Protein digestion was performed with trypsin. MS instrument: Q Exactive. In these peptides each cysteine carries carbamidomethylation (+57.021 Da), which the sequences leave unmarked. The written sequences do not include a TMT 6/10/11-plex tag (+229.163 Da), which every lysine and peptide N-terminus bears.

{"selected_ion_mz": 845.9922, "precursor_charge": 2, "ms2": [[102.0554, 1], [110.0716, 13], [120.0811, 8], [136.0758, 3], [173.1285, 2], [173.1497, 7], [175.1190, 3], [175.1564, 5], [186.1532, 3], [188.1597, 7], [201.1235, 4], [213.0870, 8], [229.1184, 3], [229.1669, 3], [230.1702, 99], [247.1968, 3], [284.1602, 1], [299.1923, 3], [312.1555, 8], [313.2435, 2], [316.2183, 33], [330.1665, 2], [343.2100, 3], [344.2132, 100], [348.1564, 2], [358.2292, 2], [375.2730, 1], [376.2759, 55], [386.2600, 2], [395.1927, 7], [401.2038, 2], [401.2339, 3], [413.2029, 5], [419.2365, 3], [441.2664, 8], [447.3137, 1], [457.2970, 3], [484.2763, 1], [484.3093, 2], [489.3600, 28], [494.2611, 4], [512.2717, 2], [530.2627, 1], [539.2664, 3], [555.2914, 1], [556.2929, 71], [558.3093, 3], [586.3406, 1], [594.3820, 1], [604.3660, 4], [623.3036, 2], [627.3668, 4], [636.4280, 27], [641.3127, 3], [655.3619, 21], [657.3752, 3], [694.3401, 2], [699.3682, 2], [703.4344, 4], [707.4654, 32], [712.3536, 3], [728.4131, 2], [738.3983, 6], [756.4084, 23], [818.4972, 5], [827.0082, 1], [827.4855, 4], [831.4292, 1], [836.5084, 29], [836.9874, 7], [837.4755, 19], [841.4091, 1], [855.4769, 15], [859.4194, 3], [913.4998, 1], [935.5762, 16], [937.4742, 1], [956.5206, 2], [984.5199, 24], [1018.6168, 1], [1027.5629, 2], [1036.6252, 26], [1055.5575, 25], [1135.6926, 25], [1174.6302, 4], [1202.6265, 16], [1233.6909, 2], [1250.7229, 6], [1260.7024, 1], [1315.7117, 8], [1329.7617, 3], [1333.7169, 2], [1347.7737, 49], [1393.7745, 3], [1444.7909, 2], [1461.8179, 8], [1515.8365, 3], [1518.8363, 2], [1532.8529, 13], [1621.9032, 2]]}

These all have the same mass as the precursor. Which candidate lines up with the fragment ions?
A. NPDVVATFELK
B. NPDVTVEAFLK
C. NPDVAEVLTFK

NPDVTVEAFLK, labeled B.

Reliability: 99%
What each peak is:
102.0554: imm E
120.0811: imm F
173.1285: int(VT-28)
201.1235: int(VT)
213.0870: int(PD)
229.1184: int(VE)
230.1702: intact tag
312.1555: int(PDV)
316.2183: a1
330.1665: int(TVE)
344.2132: b1
348.1564: int(EAF)
376.2759: y1
401.2038: int(TVEA)
413.2029: int(PDVT)
441.2664: b2
489.3600: y2
512.2717: int(PDVTV)
539.2664: b3-17
556.2929: b3
627.3668: a4
636.4280: y3
641.3127: int(PDVTVE)
655.3619: b4
707.4654: y4
728.4131: a5
738.3983: b5-18
756.4084: b5
818.4972: y5-18
827.4855: a6
836.5084: y5
836.9874: precursor-18^2+
837.4755: precursor-17^2+
855.4769: b6
935.5762: y6
956.5206: a7
984.5199: b7
1018.6168: y7-18
1027.5629: a8
1036.6252: y7
1055.5575: b8
1135.6926: y8
1174.6302: a9
1202.6265: b9
1233.6909: y9-17
1250.7229: y9
1315.7117: b10
1329.7617: y10-18
1347.7737: y10